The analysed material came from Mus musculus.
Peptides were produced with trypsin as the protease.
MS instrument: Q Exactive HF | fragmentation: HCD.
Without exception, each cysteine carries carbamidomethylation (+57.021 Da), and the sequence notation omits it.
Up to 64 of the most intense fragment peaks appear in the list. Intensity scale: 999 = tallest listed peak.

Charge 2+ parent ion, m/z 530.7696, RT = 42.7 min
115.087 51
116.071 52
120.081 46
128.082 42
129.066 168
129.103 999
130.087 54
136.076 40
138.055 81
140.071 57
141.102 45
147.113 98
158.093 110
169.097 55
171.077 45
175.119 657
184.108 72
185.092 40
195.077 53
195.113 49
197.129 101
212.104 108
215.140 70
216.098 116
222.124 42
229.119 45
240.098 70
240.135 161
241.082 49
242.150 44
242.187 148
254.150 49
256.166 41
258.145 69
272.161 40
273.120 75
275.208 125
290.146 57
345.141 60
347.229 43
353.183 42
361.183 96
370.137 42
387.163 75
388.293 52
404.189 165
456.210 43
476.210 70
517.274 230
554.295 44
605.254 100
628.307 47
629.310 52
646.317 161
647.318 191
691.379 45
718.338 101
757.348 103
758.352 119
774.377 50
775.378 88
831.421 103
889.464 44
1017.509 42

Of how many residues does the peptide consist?
Number of residues: 9.

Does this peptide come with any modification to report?
No, there is none to report.

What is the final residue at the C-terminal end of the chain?
Residue: arginine (R).

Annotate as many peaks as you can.
y1 = 175.119, y2 = 290.146, y3 = 361.183, y4 = 476.210, y5 = 605.254, y6 = 718.338, y7 = 831.421, y1-NH3 = 158.093, y2-NH3 = 273.120, b2-H2O = 212.104

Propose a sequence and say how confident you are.
1. QTLLEDADR, 99%
Likely co-fragmented peptide: TNEKVELQELNDR (3+, m/z 529.94): b2 = 216.098, b3 = 345.141, y3 = 404.189, y4 = 517.274, y5 = 646.317, y6 = 774.377